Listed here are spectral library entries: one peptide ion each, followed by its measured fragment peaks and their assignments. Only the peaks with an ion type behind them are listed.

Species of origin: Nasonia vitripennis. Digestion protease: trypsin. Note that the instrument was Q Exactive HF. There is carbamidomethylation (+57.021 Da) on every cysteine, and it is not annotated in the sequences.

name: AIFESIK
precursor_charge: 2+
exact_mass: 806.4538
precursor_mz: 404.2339
mz_array: [623.338,476.270,364.149,347.228,346.136,277.117,260.196,249.124,201.123,185.128,173.128,157.133,147.112,130.086,129.102,120.081,102.055,86.097,84.081,84.045,60.045]
intensity_array: [15,3,6,7,3,4,4,1,3,8,5,50,12,6,20,31,3,100,11,4,2]
annotation: ["y5","y4","internal FES","y3","internal FES-H2O","internal FE","y2","internal FE-CO","internal SI","b2","internal SI-CO","a2","y1","y1-NH3","y1-H2O","immonium F","immonium E","immonium L/I","immonium K-NH3","immonium E-H2O","immonium S"]
How sure: high, 99%

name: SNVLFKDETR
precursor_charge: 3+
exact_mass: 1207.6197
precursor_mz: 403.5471
mz_array: [908.480,795.397,648.329,552.785,520.235,504.281,454.745,405.211,398.202,387.198,324.668,316.156,301.150,284.123,276.167,261.159,233.165,214.119,213.159,202.082,186.124,185.165,185.056,184.071,175.119,174.087,158.092,120.081,102.055,86.097,84.081]
intensity_array: [5,35,35,9,58,16,24,12,52,2,19,10,3,3,34,2,21,3,8,52,11,18,14,2,29,9,5,100,2,56,23]
annotation: ["y7","y6","y5","y9-NH3^2","y4","y8^2","y7^2","y3","y6^2","y3-H2O","y5^2","y5-NH3^2","b3","b3-NH3","y2","internal LF","internal LF-CO","internal NV","internal VL","b2","internal NV-CO","internal VL-CO","b2-NH3","b2-H2O","y1","a2","y1-NH3","immonium F","immonium E","immonium L/I","immonium K-NH3"]
How sure: high, 99%